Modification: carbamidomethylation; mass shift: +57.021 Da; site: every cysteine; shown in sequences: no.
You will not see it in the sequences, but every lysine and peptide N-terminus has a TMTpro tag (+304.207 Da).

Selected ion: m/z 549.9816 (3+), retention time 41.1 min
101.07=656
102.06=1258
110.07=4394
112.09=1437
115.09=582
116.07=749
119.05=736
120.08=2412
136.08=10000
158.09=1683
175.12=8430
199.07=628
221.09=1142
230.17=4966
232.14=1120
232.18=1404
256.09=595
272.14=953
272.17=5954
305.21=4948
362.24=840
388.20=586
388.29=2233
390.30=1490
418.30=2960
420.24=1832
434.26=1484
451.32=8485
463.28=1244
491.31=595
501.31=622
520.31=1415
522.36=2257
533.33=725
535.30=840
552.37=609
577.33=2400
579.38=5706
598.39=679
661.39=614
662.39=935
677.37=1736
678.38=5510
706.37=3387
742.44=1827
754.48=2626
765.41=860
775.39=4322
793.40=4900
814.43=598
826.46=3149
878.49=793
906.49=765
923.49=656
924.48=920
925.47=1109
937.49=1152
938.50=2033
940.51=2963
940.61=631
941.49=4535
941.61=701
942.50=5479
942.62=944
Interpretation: GTGGESIYGAK (prob. 0.99)
PTMs: only the fixed ones; Molecular formula: C60[13C]14H120N14[15N]4O23; Calculated mass: 1646.9125 Da; Share of listed intensity explained: 42%; Bond coverage: 10 of 10; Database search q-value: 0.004; Peptide ends: one end was not made by the enzyme
Annotated peaks:
136.08 → imm. Y
451.32 → y1
579.38 → y3
678.38 → a5
305.21 → whole tag
793.40 → b6
775.39 → b6-H2O
706.37 → b5
577.33 → b4
522.36 → y2
742.44 → y4
520.31 → b3
102.06 → imm. E
463.28 → b2
765.41 → a6
362.24 → b1
878.49 → a7
906.49 → b7

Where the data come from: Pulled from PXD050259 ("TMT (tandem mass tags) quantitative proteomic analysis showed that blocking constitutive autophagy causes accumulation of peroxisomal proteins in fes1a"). Sample species: Arabidopsis thaliana. The enzyme used for digestion was trypsin. The instrument in this experiment was Q Exactive HF; ions were fragmented by HCD.